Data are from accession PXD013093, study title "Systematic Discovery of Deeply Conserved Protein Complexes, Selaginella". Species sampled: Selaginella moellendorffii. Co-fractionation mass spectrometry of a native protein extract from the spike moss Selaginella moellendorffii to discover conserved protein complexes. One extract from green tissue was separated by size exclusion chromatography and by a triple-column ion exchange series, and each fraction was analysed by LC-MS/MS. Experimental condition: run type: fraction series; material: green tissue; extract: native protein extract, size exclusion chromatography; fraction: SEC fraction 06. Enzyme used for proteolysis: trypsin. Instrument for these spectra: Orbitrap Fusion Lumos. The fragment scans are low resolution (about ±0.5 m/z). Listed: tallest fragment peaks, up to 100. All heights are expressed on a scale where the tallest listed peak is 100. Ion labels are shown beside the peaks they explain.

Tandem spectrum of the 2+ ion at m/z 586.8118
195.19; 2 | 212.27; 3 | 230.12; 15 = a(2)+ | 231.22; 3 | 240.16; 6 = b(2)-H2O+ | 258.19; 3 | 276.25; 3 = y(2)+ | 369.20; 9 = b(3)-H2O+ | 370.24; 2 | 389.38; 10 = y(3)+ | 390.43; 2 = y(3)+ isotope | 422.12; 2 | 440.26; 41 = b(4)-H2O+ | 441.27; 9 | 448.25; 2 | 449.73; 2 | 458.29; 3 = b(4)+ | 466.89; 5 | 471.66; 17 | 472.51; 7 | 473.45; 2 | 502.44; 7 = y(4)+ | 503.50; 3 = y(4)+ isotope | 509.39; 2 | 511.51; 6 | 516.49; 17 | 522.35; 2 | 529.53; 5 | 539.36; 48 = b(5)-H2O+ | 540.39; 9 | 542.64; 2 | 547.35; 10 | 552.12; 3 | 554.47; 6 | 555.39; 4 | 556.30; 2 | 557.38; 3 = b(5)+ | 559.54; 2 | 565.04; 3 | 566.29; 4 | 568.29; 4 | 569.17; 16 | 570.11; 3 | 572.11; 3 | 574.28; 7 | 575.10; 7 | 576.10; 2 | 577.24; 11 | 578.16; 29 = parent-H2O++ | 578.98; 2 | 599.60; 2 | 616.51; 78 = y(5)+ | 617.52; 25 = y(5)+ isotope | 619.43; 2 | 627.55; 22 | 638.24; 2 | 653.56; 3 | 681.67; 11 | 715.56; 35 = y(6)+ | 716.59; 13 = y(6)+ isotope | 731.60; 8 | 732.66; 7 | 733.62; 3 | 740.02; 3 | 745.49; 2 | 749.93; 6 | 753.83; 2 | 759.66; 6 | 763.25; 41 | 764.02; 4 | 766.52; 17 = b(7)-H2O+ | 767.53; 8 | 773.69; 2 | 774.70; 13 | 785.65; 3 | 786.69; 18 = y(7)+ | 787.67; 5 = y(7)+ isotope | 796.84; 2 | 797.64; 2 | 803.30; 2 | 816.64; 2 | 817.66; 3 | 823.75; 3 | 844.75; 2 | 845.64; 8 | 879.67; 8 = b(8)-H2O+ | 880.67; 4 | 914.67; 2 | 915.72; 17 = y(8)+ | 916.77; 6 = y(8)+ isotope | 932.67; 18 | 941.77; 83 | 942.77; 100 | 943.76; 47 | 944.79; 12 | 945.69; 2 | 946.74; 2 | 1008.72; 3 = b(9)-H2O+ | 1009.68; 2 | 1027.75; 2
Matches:
* EQEAVNILEK	very strong
Modifications: none; Error: +0.5 ppm; Matched intensity: 39%; Bonds covered: 7 of 9; Protein match: Proteasome subunit alpha type (SELMODRAFT_272088, D8T290); Species: Selaginella moellendorffii; Measured neutral mass: 1171.609 Da